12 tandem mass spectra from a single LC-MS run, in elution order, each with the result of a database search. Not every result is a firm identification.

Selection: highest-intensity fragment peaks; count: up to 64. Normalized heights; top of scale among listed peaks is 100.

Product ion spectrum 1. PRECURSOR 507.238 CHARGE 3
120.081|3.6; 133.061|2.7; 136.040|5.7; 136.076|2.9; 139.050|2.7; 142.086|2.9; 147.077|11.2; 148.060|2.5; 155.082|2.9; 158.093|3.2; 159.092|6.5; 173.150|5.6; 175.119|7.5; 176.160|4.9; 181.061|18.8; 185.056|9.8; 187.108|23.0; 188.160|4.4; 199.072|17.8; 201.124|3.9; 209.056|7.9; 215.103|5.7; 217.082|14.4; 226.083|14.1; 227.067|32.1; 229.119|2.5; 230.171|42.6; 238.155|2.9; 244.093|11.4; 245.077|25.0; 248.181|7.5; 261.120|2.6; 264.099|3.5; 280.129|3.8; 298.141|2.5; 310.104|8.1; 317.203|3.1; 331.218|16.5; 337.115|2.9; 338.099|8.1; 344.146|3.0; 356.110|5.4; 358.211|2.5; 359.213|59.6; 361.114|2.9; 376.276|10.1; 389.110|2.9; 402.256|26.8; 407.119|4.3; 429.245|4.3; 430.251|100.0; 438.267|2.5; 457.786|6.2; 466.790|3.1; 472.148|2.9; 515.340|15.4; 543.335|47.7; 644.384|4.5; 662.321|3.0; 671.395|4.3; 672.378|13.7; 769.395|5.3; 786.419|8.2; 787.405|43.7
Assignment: (tmt)-EALQ(deam)DVEDENQ [95%]
PTMs: a TMT 6/10/11-plex tag on the N-terminus and deamidation on Q4 | Calculated mass: 1518.6889 Da | Explained intensity: 64% | Bond coverage: 7 of 10 | Stretches of unproven order: V6-E9
Peak annotations: {"y1": 147.08, "internal DV-CO": 187.11, "internal VE-CO": 201.12, "internal DV": 215.10, "internal Q(deam)D-CO": 217.08, "internal VE": 229.12, "intact tag": 230.17, "y2-NH3": 244.09, "internal Q(deam)D": 245.08, "y2": 261.12, "a1": 331.22, "internal Q(deam)DV": 344.15, "b1": 359.21, "a2": 402.26, "b2": 430.25, "a3": 515.34, "b3": 543.34, "a4": 644.38, "b4": 672.38, "b5-H2O": 769.40, "b5": 787.41}

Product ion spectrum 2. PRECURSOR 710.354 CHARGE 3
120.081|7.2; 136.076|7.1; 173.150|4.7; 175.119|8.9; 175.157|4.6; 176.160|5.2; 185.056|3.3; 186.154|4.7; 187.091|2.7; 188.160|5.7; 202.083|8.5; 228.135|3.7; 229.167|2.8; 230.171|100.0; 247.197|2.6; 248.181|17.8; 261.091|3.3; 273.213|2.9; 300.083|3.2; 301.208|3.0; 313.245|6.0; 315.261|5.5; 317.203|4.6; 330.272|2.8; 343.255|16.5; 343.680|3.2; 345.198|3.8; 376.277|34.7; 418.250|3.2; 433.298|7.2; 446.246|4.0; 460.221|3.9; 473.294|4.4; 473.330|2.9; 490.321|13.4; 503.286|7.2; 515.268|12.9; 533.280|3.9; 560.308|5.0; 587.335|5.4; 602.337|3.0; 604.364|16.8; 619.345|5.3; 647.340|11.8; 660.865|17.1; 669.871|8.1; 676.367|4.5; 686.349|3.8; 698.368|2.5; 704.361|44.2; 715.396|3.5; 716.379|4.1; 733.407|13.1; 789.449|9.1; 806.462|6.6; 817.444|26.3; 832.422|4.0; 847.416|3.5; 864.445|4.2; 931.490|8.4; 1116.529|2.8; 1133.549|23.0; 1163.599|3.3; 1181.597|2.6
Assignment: (tmt)-IC(cam)GSGLNSDMMENNK(tmt) via the M+1 peak [90%]
PTMs: a TMT 6/10/11-plex tag on the N-terminus, carbamidomethylation on C2 and a TMT 6/10/11-plex tag on K15 | Calculated mass: 2127.0164 Da | Explained intensity: 67% | Bond coverage: 13 of 14 | Stretches of unproven order: S8-D9
Peak annotations: {"internal NS": 202.08, "internal LN": 228.14, "intact tag": 230.17, "internal ME": 261.09, "a1": 315.26, "b1": 343.26, "y1": 376.28, "y2-NH3": 473.29, "y2": 490.32, "b2": 503.29, "b3": 560.31, "y3-NH3": 587.34, "y3": 604.36, "a4": 619.35, "b4": 647.34, "a5": 676.37, "b5-H2O": 686.35, "b5": 704.36, "y4-H2O": 715.40, "y4-NH3": 716.38, "y4": 733.41, "a6": 789.45, "b6": 817.44, "y5-NH3": 847.42, "y5": 864.45, "b7": 931.49, "b9-NH3": 1116.53, "b9": 1133.55}

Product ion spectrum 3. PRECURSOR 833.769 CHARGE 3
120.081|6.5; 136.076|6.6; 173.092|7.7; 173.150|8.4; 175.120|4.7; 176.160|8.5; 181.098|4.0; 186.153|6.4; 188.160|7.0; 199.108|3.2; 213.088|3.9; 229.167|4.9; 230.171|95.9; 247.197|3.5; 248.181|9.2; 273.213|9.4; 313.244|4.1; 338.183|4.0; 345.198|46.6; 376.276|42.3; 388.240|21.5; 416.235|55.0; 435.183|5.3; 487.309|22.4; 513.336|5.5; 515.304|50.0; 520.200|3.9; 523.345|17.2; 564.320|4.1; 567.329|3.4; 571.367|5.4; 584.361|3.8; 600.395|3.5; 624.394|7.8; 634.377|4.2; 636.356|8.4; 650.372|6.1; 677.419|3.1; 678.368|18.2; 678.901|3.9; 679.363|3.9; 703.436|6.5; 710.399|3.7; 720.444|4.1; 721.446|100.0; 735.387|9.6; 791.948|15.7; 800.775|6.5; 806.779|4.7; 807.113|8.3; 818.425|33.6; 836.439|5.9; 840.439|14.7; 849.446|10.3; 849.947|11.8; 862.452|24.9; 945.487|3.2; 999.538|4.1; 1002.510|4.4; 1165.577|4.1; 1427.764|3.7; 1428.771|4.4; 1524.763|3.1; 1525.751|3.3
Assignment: (tmt)-DAVYGT(ph)PQK(tmt)YDPTFK(tmt) via the M+2 peak [75%] / (tmt)-DAVYGTPQ(deam)K(tmt)Y(ph)DPTFK(tmt) via the M+1 peak [15%]
Peak annotations for the first candidate: {"imm. F": 120.08, "imm. Y": 136.08, "internal PT-H2O": 181.10, "internal PT": 199.11, "internal DP": 213.09, "intact tag": 230.17, "b1": 345.20, "y1": 376.28, "a2": 388.24, "b2": 416.24, "a3": 487.31, "b3": 515.30, "y2": 523.35, "y3": 624.39, "internal K(tmt)YD": 636.36, "a4": 650.37, "b4": 678.37, "y7++": 678.90, "y4-H2O": 703.44, "y4": 721.45, "b5": 735.39, "b6-H3PO4": 818.43, "y6": 999.54}

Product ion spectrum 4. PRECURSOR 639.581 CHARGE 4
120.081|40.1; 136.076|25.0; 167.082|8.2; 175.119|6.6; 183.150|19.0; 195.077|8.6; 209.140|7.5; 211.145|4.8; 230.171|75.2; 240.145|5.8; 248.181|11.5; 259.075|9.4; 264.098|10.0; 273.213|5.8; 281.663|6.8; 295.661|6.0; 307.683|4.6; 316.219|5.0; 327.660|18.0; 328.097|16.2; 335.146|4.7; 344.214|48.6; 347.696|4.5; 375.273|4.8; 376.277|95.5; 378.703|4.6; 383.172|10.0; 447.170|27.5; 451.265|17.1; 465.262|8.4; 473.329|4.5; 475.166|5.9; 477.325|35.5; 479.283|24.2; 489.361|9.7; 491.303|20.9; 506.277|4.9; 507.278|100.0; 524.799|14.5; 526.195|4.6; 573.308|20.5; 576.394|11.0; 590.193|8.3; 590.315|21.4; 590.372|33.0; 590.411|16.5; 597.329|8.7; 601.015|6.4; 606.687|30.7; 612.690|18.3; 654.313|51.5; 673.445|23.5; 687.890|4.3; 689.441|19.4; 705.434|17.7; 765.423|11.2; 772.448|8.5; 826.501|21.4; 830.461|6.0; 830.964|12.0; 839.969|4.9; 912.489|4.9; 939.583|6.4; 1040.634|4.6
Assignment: (tmt)-NYM(ox)PLAFS(ph)QHTIHVVDK(tmt) via the M+1 peak [95%]
PTMs: a TMT 6/10/11-plex tag on the N-terminus, oxidation on M3, phosphorylation on S8 and a TMT 6/10/11-plex tag on K17 | Calculated mass: 2553.2857 Da | Explained intensity: 57% | Bond coverage: 10 of 16 | Stretches of unproven order: P4-H10
Peak annotations: {"imm. F": 120.08, "imm. Y": 136.08, "internal PL-CO": 183.15, "internal PL": 211.15, "intact tag": 230.17, "a1": 316.22, "b1": 344.21, "y1": 376.28, "internal TIHV": 451.27, "a2": 479.28, "y2": 491.30, "b2": 507.28, "b3-CH4SO": 590.32, "y3": 590.37, "b3": 654.31, "y10-H3PO4++": 687.89, "y4": 689.44, "y5": 826.50, "y6": 939.58, "y7": 1040.63}

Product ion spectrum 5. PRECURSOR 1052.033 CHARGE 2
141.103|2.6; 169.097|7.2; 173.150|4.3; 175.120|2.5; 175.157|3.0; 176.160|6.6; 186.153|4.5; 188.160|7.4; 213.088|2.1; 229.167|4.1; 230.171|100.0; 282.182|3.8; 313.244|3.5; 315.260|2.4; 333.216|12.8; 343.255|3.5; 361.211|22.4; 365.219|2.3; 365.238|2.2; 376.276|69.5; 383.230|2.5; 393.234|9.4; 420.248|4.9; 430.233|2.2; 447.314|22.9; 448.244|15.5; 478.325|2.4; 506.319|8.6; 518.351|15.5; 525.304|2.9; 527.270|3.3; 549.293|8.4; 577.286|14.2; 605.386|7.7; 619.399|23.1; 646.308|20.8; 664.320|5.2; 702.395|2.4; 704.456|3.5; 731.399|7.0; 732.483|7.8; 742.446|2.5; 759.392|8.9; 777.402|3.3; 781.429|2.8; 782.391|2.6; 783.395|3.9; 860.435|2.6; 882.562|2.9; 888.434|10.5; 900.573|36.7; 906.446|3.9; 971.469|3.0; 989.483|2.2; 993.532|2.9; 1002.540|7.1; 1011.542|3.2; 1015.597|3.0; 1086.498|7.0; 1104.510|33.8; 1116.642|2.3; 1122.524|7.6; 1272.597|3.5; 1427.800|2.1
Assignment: (tmt)-MSESLET(ph)DPAITAAK(tmt) via the M+1 peak [95%]
PTMs: a TMT 6/10/11-plex tag on the N-terminus, phosphorylation on T7 and a TMT 6/10/11-plex tag on K15 | Calculated mass: 2101.0420 Da | Explained intensity: 79% | Bond coverage: 13 of 14 | Stretches of unproven order: P9-A10
Peak annotations: {"internal PA-CO": 141.10, "internal PA": 169.10, "internal DP": 213.09, "intact tag": 230.17, "internal PAI": 282.18, "a1": 333.22, "b1": 361.21, "y1": 376.28, "internal PAIT": 383.23, "a2": 420.25, "b2-H2O": 430.23, "y2": 447.31, "b2": 448.24, "y3": 518.35, "internal PAITAA": 525.30, "a3": 549.29, "b3": 577.29, "y4": 619.40, "b4-H2O": 646.31, "b4": 664.32, "y5": 732.48, "b5-H2O": 759.39, "b5": 777.40, "y7-H2O": 882.56, "b6-H2O": 888.43, "y7": 900.57, "b6": 906.45, "b7-H3PO4": 989.48, "precursor-H3PO4++": 1002.54, "y8": 1015.60, "b8-H3PO4": 1104.51, "b10-H3PO4": 1272.60, "y12-H3PO4": 1427.80}

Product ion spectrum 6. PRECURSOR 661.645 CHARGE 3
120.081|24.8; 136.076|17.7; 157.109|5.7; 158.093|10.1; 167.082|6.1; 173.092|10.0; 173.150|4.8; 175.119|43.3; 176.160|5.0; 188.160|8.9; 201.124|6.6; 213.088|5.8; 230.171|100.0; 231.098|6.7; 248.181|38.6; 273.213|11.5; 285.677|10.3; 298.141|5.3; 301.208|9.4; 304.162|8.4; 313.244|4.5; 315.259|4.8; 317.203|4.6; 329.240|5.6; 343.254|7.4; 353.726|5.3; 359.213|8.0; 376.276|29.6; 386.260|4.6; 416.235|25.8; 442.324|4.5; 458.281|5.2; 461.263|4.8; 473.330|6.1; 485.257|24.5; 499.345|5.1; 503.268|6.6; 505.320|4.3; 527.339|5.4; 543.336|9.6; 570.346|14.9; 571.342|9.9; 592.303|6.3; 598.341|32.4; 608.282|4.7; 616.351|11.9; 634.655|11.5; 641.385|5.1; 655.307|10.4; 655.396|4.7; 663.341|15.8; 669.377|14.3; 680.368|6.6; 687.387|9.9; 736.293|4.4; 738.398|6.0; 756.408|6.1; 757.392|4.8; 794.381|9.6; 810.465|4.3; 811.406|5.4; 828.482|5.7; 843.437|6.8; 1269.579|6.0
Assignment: (tmt)-ADSLAS(ph)STEMAMFRR via the M+1 peak [30%] / (tmt)-ADSLASS(ph)TEMAMFRR via the M+1 peak [25%] / (tmt)-ADS(ph)LASSTEMAMFRR via the M+1 peak [25%] / (tmt)-ADSLASST(ph)EMAMFRR via the M+1 peak [15%]
The peaks do not settle the modification site.
Peak annotations for the first candidate: {"imm. F": 120.08, "y1-H2O": 157.11, "y1-NH3": 158.09, "y1": 175.12, "internal SL": 201.12, "internal TE-H2O": 213.09, "intact tag": 230.17, "internal TE": 231.10, "a1": 273.21, "b1": 301.21, "b2": 416.24, "y3-NH3": 461.26, "b3-H2O": 485.26, "b3": 503.27, "y4-NH3": 592.30, "b4-H2O": 598.34, "b4": 616.35, "precursor-H2O+++": 655.31, "y5-NH3": 663.34, "b5-H2O": 669.38, "y5": 680.37, "b5": 687.39, "b6-H3PO4": 756.41, "y6-NH3": 794.38, "y6": 811.41, "b7-H3PO4": 843.44}

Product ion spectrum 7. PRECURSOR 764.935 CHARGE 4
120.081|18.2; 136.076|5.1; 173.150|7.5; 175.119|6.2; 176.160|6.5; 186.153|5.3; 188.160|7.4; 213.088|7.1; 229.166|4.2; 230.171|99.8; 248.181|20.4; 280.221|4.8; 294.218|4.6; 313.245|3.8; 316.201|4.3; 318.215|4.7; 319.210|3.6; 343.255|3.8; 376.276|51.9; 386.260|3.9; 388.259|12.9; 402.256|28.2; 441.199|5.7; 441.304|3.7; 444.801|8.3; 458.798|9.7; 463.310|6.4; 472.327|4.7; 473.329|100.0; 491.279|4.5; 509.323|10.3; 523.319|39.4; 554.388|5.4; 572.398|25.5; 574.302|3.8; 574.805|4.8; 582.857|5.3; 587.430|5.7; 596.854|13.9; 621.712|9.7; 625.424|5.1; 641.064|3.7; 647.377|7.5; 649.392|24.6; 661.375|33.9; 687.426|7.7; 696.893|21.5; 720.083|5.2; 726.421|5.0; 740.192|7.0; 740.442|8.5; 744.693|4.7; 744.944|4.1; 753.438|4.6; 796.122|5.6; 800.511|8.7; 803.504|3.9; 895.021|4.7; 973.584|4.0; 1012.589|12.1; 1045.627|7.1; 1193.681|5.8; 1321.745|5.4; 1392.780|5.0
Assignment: (tmt)-K(tmt)SELEFEALK(tmt)T(ph)PDLDVPK(tmt) via the M+1 peak [99%]
PTMs: a TMT 6/10/11-plex tag on the N-terminus, a TMT 6/10/11-plex tag on K1, a TMT 6/10/11-plex tag on K10, phosphorylation on T11 and a TMT 6/10/11-plex tag on K18 | Calculated mass: 3054.7065 Da | Explained intensity: 71% | Bond coverage: 15 of 17 | Stretches of unproven order: S2-E3, P12-D13
Peak annotations: {"imm. F": 120.08, "internal PD": 213.09, "intact tag": 230.17, "b1++": 294.22, "y1": 376.28, "b3++": 402.26, "internal PDLD": 441.20, "b4++": 458.80, "y2": 473.33, "b5++": 523.32, "y3-H2O": 554.39, "y3": 572.40, "b1": 587.43, "b6++": 596.85, "b10+++": 621.71, "b7++": 661.38, "y4": 687.43, "b8++": 696.89, "precursor-H3PO4++++": 740.19, "precursor-H3PO4++++ isotope": 740.44, "b9++": 753.44, "y5": 800.51, "b3": 803.50, "b11-H3PO4++": 973.58, "y7": 1012.59, "b5": 1045.63, "b15-H3PO4++": 1193.68, "b7": 1321.75, "b8": 1392.78}

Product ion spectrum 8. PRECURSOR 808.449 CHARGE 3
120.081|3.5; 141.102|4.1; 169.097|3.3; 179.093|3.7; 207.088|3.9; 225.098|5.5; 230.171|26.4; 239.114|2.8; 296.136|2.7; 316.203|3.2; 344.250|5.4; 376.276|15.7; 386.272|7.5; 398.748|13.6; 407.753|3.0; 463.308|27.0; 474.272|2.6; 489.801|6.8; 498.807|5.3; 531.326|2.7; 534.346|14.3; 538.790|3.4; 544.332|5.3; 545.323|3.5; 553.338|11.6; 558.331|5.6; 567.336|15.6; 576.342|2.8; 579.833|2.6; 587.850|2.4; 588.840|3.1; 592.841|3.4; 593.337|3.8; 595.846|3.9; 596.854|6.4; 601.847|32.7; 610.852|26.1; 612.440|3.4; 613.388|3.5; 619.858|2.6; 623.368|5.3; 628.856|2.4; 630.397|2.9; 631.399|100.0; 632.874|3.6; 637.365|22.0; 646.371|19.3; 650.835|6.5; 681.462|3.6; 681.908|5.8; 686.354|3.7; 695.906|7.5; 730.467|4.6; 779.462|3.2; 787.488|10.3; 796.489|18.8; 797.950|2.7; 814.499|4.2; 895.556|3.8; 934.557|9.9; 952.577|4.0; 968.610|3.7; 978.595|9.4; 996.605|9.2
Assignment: (tmt)-RILSDVT(ph)HSAVFGVPASK(tmt) via the M+1 peak [50%] / (tmt)-RILS(ph)DVTHSAVFGVPASK(tmt) via the M+1 peak [40%]
The peaks do not settle the modification site.
Peak annotations for the first candidate: {"imm. F": 120.08, "internal PA-CO": 141.10, "internal PA": 169.10, "internal HS-H2O": 207.09, "internal HS": 225.10, "intact tag": 230.17, "internal HSA": 296.14, "y4++": 316.20, "y1": 376.28, "b1": 386.27, "b5-H2O++": 398.75, "b5++": 407.75, "y2": 463.31, "b7-H3PO4++": 498.81, "y3": 534.35, "b7-H2O++": 538.79, "b8-H3PO4++": 567.34, "b9-H3PO4++": 610.85, "b3": 612.44, "y4-H2O": 613.39, "y4": 631.40, "b10-H3PO4++": 646.37, "b9-H2O++": 650.84, "b4-H2O": 681.46, "b10-H2O++": 686.35, "b11-H3PO4++": 695.91, "y5": 730.47, "y6": 787.49, "b5-H2O": 796.49, "b13-H3PO4++": 797.95, "b5": 814.50, "b6-H2O": 895.56, "y7": 934.56, "b7-H3PO4": 996.61}

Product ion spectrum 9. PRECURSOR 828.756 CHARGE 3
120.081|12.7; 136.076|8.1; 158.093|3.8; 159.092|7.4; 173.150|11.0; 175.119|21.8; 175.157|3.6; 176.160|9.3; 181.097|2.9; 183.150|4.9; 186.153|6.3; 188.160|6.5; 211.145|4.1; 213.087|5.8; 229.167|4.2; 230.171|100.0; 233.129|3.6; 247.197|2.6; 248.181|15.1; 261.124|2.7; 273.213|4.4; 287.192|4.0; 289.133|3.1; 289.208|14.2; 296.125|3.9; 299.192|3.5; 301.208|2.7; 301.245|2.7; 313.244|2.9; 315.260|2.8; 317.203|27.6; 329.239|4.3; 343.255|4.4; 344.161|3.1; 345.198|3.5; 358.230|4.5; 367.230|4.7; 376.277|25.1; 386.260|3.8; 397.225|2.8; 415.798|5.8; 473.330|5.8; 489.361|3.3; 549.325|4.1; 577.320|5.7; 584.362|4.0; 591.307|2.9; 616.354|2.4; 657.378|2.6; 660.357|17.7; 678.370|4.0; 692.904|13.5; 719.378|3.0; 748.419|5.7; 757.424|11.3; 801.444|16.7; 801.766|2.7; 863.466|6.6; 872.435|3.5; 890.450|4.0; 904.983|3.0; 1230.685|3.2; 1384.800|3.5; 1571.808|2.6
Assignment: (tmt)-SPYT(ph)PDEPK(tmt)EPIWVMR via the M+1 peak [99%]
PTMs: a TMT 6/10/11-plex tag on the N-terminus, phosphorylation on T4 and a TMT 6/10/11-plex tag on K9 | Calculated mass: 2482.2373 Da | Explained intensity: 58% | Bond coverage: 8 of 15 | Stretches of unproven order: P2-Y3, P5-D6, P8-E10, P11-I12, W13-M15
Peak annotations: {"imm. Y": 136.08, "y1-NH3": 158.09, "imm. W": 159.09, "y1": 175.12, "intact tag": 230.17, "y2-NH3": 289.13, "a1": 289.21, "b1": 317.20, "a2": 386.26, "internal PIW": 397.23, "a3": 549.33, "b3": 577.32, "internal EPK(tmt)": 584.36, "y4": 591.31, "b4-H3PO4": 660.36, "y9++": 692.90, "y10-H2O++": 748.42, "y10++": 757.42, "y6": 801.44, "y12++": 863.47, "b6-H3PO4": 872.44, "y13-H3PO4++": 904.98, "y9": 1384.80}

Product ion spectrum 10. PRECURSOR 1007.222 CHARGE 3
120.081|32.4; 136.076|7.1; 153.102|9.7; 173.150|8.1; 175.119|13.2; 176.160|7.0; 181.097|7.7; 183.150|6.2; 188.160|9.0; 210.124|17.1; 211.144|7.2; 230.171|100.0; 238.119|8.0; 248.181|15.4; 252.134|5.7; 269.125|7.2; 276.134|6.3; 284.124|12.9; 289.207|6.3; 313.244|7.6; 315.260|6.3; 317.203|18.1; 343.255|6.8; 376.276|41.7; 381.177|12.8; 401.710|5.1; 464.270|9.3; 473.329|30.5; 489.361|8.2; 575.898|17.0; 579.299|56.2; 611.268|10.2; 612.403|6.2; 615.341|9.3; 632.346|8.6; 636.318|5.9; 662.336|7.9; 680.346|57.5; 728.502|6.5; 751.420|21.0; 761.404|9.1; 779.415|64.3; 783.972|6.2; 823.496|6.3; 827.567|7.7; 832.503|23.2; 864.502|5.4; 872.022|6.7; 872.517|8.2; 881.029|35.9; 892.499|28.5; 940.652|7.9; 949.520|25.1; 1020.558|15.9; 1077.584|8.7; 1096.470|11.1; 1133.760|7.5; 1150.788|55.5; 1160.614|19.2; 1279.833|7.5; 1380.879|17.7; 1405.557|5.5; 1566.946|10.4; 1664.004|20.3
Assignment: (tmt)-SFDTVIGAGT(ph)PPGQ(deam)TEPLLVVRPK(tmt) via the M+1 peak [90%]
PTMs: a TMT 6/10/11-plex tag on the N-terminus, phosphorylation on T10, deamidation on Q14 and a TMT 6/10/11-plex tag on K24 | Calculated mass: 3017.6244 Da | Explained intensity: 82% | Bond coverage: 20 of 23 | Stretches of unproven order: G13-Q14, P17-L18, V21-R22
Peak annotations: {"imm. F": 120.08, "internal PL-CO": 183.15, "internal PL": 211.14, "intact tag": 230.17, "internal PPG": 252.13, "internal PGQ(deam)": 284.12, "a1": 289.21, "b1": 317.20, "y1": 376.28, "internal PPGQ(deam)": 381.18, "b2": 464.27, "y2": 473.33, "y8++": 575.90, "b3": 579.30, "internal PPGQ(deam)TE": 611.27, "y3-NH3": 612.40, "b4-H2O": 662.34, "b4": 680.35, "y4": 728.50, "a5": 751.42, "b5-H2O": 761.40, "b5": 779.42, "y12++": 783.97, "y13-H2O++": 823.50, "y5": 827.57, "y13++": 832.50, "a6": 864.50, "y14-H2O++": 872.02, "y14-NH3++": 872.52, "y14++": 881.03, "b6": 892.50, "y6": 940.65, "b7": 949.52, "b8": 1020.56, "b9": 1077.58, "y8-NH3": 1133.76, "y8": 1150.79, "b10-H3PO4": 1160.61, "y9": 1279.83, "y10": 1380.88, "y12": 1566.95, "y13": 1664.00}

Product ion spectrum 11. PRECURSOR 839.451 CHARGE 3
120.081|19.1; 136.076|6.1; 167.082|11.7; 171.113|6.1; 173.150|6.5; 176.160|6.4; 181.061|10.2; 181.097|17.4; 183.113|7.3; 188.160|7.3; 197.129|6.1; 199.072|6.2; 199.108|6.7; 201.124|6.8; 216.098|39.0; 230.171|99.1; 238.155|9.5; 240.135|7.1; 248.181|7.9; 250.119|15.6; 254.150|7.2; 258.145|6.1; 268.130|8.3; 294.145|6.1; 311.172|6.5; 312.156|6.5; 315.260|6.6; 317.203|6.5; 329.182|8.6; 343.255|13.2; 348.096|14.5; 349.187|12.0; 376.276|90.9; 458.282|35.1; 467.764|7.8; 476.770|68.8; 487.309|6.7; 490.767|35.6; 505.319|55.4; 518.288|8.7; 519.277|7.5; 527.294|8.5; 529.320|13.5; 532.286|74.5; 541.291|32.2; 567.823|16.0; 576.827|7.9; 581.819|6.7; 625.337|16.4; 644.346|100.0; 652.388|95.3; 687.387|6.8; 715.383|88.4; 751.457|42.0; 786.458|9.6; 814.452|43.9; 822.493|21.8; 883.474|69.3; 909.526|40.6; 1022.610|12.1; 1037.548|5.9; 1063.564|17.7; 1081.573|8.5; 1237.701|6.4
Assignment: (tmt)-LDADAVS(ph)PTVSQLSAVFEK(tmt) via the M+1 peak [90%]
PTMs: a TMT 6/10/11-plex tag on the N-terminus, phosphorylation on S7 and a TMT 6/10/11-plex tag on K19 | Calculated mass: 2514.3024 Da | Explained intensity: 68% | Bond coverage: 14 of 18 | Stretches of unproven order: S7-V10, S11-Q12
Peak annotations: {"imm. F": 120.08, "internal AV": 171.11, "internal PT-H2O": 181.10, "internal TV-H2O": 183.11, "internal PT": 199.11, "internal TV": 201.12, "internal SQ": 216.10, "intact tag": 230.17, "internal SAV-H2O": 240.14, "internal SAV": 258.15, "internal SQL-H2O": 311.17, "a1": 315.26, "internal SQL": 329.18, "b1": 343.26, "y1": 376.28, "b2": 458.28, "y2-H2O": 487.31, "y2": 505.32, "b3": 529.32, "b4": 644.35, "y3": 652.39, "a5": 687.39, "b5": 715.38, "y4": 751.46, "a6": 786.46, "b6": 814.45, "y5": 822.49, "b7-H3PO4": 883.47, "y6": 909.53, "y7": 1022.61, "b9-H3PO4": 1081.57, "y9": 1237.70}

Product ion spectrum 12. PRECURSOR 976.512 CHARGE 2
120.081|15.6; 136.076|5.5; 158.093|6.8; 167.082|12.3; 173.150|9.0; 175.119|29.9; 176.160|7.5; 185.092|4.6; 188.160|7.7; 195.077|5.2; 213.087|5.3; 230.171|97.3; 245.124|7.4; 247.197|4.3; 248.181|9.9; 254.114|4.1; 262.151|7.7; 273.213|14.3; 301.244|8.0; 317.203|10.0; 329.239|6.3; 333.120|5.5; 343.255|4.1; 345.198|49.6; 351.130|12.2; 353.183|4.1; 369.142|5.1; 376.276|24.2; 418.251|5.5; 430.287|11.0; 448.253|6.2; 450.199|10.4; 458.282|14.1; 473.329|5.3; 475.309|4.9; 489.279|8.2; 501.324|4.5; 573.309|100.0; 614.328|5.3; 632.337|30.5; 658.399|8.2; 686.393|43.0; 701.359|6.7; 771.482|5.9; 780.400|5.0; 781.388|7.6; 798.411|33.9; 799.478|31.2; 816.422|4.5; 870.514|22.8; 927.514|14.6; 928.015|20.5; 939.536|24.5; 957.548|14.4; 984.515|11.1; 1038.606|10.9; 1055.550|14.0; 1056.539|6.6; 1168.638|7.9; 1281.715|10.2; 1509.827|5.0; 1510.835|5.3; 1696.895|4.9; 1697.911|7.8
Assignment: (tmt)-DLDLLASVPS(ph)PSSVSR [90%]
PTMs: a TMT 6/10/11-plex tag on the N-terminus and phosphorylation on S10 | Calculated mass: 1950.9866 Da | Explained intensity: 75% | Bond coverage: 11 of 15 | Stretches of unproven order: V8-S10, P11-S12, S13-V14
Peak annotations: {"y1-NH3": 158.09, "internal PS-H2O": 167.08, "y1": 175.12, "internal PS": 185.09, "intact tag": 230.17, "y2-NH3": 245.12, "y2": 262.15, "a1": 317.20, "b1": 345.20, "a2": 430.29, "y4": 448.25, "b2": 458.28, "b3": 573.31, "y6-H2O": 614.33, "y6": 632.34, "a4": 658.40, "b4": 686.39, "y7-H3PO4": 701.36, "a5": 771.48, "y8-H3PO4": 798.41, "b5": 799.48, "b6": 870.51, "precursor-H3PO4++": 927.51, "precursor-H3PO4++ isotope": 928.02, "b7-H2O": 939.54, "b7": 957.55, "y10-H3PO4": 984.52, "b8-H2O": 1038.61, "y11-H3PO4": 1055.55, "y12-H3PO4": 1168.64, "y13-H3PO4": 1281.72, "y15-H3PO4": 1509.83, "y15-H3PO4 isotope": 1510.84}

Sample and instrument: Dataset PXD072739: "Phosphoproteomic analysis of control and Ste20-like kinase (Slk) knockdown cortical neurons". Taxon: Mus musculus. Neurons lysed in SDS buffer with phosphatase inhibitors, lyophilized, trypsin digested, TMT10plex labelled, pooled, phosphopeptide enriched, fractionated by hydrophilic ion chromatography, analysed by nano LC-MS/MS on a Q Exactive. Experimental condition: material: cultured cortical neurons; time: 14-15 days in vitro; medium: Basal Medium Eagle with B-27, FBS, glucose, L-glutamine; extract: phosphopeptide enrichment; mixed conditions: control vector (channels 126-128C) and Slk knockdown shRNA (channels 129N-131). The peptides result from digestion with trypsin. How were the spectra acquired? On Q Exactive, using HCD.